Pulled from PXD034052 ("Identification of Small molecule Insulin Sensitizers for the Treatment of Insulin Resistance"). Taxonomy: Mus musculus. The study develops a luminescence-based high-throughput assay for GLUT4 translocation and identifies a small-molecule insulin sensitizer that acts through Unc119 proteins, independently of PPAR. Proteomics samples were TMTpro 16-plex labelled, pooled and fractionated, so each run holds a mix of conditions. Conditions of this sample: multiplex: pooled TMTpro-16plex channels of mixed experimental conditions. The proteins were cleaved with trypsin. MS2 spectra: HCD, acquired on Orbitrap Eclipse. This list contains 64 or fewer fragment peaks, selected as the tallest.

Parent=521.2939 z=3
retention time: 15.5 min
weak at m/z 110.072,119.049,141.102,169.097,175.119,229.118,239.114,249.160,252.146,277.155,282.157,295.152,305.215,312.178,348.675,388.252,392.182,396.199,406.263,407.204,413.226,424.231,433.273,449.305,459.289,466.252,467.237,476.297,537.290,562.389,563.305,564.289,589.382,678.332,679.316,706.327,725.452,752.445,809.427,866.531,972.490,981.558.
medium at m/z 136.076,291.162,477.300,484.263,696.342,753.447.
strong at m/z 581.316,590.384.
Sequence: (tmtpro)-TAIYIDPATHR
Match probability: 99%
Formula: C64[13C]7H113N17[15N]2O20
Explained intensity: 97%
Cleavages seen: 10 of 10
Source protein: Fatty acid synthase (Fasn, P19096)
Position in protein: 1054-1064
Fragment annotation:
581.316: y5+
590.384: b3+
477.300: b2+
753.447: b4+
136.076: Y immonium
696.342: y6+
291.162: y5++
484.263: y4+
562.389: a3+
406.263: b1+
809.427: y7+
413.226: y3+
175.119: y1+
249.160: internal-IY-CO
564.289: y5-NH3+
972.490: y8+
725.452: a4+
981.558: b6+
459.289: b2-H2O+
449.305: a2+
563.305: y5-H2O+
312.178: y2+
282.157: y5-H2O++
392.182: internal-YID
295.152: y2-NH3+
277.155: internal-IY
396.199: y3-NH3+
407.204: internal-PATH
141.102: internal-PA-CO
348.675: y6++
229.118: internal-ID
679.316: y6-NH3+
110.072: H immonium
866.531: b5+
678.332: y6-H2O+
169.097: internal-PA
466.252: y4-H2O+
467.237: y4-NH3+
305.215: cleaved tag
239.114: internal-TH